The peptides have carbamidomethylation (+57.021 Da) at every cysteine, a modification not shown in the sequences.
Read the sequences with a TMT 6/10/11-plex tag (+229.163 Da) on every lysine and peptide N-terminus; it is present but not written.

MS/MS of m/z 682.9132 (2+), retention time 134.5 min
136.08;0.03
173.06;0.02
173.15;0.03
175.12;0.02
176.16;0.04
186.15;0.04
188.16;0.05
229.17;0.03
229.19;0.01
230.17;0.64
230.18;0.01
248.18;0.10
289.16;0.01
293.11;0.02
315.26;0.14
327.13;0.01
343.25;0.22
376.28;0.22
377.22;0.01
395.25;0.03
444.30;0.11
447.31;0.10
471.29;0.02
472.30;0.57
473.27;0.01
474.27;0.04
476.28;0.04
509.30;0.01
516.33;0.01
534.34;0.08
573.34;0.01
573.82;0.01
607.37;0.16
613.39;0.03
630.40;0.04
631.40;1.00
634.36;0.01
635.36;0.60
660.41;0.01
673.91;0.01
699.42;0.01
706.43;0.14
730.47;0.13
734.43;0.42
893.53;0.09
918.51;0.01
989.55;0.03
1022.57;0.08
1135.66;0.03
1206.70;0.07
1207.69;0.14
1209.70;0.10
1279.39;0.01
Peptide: LEYVPSAK
Estimated probability: 0.99
Molecular formula: C58[13C]8H107N11[15N]2O17
Intensity explained: 83%
Bonds covered: 7 of 7
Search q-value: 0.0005
Taxon: Homo sapiens
Order taken from the database: none
Peak labels: y4+ 631.40, tag ion 230.17, b3+ 635.36, b2+ 472.30, b4+ 734.43, y1+ 376.28, b1+ 343.25, a3+ 607.37, a1+ 315.26, a4+ 706.43, y5+ 730.47, a2+ 444.30, y2+ 447.31, y6+ 893.53, y3+ 534.34, y7+ 1022.57, y4-H2O+ 613.39, Imm-Y 136.08, b7+ 989.55, EY internal 293.11, b6+ 918.51, y3-H2O+ 516.33, precursor-H2O++ 673.91

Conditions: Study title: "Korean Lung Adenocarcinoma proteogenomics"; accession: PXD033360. The material is from Homo sapiens. The sample: material: lung tissue; clinical group: never-smoker lung adenocarcinoma without EGFR or ALK alteration; extract: tryptic peptides, high-pH reversed-phase fraction, global proteome; fraction: 9. Protein digestion was performed with trypsin. Instrument used: Q Exactive. Fragmentation used: HCD.